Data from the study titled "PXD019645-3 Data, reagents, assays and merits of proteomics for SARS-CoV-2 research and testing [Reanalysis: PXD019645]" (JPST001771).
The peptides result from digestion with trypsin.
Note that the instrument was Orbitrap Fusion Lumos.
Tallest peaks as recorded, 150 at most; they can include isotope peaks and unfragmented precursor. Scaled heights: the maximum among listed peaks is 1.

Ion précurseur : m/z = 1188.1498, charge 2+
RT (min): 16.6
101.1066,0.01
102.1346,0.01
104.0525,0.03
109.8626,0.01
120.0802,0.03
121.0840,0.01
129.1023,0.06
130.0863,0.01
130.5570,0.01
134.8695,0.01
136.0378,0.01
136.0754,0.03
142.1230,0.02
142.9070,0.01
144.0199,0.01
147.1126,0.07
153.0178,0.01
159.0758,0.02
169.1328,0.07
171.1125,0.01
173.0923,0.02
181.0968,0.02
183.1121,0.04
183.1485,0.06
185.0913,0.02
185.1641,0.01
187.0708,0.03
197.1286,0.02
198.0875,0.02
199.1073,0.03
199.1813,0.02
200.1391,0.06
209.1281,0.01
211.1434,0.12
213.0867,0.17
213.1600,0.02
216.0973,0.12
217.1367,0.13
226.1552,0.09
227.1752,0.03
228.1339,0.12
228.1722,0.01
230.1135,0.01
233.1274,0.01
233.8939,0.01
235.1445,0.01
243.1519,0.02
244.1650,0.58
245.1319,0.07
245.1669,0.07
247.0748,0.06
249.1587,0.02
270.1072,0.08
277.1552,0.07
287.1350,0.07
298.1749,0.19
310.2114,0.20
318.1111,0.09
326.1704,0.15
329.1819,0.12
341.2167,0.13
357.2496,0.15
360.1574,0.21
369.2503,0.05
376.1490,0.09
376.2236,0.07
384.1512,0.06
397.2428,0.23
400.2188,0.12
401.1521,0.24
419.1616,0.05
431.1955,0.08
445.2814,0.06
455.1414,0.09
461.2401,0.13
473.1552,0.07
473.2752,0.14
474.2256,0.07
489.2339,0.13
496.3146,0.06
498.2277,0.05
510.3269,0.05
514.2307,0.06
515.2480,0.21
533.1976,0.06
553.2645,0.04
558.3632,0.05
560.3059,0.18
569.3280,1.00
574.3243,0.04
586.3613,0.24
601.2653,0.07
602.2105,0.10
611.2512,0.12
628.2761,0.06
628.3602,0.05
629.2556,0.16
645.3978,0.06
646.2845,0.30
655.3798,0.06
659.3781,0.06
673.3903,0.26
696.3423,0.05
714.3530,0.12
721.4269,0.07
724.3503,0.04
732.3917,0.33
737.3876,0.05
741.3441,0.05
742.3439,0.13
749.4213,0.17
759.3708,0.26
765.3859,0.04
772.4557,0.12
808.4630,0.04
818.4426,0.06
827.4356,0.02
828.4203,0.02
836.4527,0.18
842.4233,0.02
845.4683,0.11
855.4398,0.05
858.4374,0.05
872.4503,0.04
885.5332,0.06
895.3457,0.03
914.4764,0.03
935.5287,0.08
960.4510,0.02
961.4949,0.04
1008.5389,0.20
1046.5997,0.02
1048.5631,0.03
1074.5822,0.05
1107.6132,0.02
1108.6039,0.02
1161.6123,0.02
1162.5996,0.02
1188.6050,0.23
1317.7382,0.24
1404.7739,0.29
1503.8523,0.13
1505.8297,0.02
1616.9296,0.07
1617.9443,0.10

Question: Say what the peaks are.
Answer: 101.1066 immonium K, 104.0525 immonium M, 129.1023 y1-H2O, 130.0863 y1-NH3, 136.0754 immonium Y, 147.1126 y1, 159.0758 internal DA-CO, 173.0923 internal AT, 183.1485 internal PL-CO, 185.0913 internal SP, 185.1641 internal LV-CO, 187.0708 internal DA, 198.0875 internal TN-H2O, 199.1813 internal IL-CO, 200.1391 internal NI-CO, 211.1434 internal PL, 213.0867 internal PD, 213.1600 internal LV, 216.0973 internal TN, 217.1367 a2, 226.1552 y2-H2O, 227.1752 internal IL, 228.1339 internal NI, 244.1650 y2, 245.1319 b2, 245.1669 y2 isotope, 247.0748 internal MD, 249.1587 internal YL-CO, 277.1552 internal YL, 287.1350 internal ATN, 298.1749 internal SPL, 310.2114 internal PLV, 318.1111 internal MDA, 326.1704 internal PDI, 329.1819 internal TNI, 341.2167 internal NIL, 357.2496 y3, 360.1574 b3, 376.1490 internal YPD, 376.2236 internal LVY, 397.2428 internal LVSP, 400.2188 internal ATNI, 419.1616 internal MDAT, 431.1955 b4, 473.2752 internal PLVY, 489.2339 internal LYPD, 514.2307 b5-H2O, 569.3280 y5, 586.3613 internal PLVYL, 628.2761 b6-H2O, 629.2556 b6-NH3, 646.2845 b6, 659.3781 y11(2+), 732.3917 y6, 742.3439 b7-NH3, 749.4213 internal PLVYLY, 759.3708 b7, 845.4683 y7, 872.4503 b8, 1008.5389 y8, 1107.6132 y9, 1317.7382 y11, 1404.7739 y12, 1503.8523 y13, 1616.9296 y14, 1617.9443 y14 isotope

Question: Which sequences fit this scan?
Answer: IMDATNILVSPLVYLYPDIPK (almost certain)

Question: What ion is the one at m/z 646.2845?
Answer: The peak at m/z 646.2845 belongs to b6, i.e. the first 6 residues (IMDATN), charge 1+.

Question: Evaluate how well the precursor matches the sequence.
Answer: Theoretical m/z 1188.1502; mass error -0.3 ppm.

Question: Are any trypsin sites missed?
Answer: Count: 0.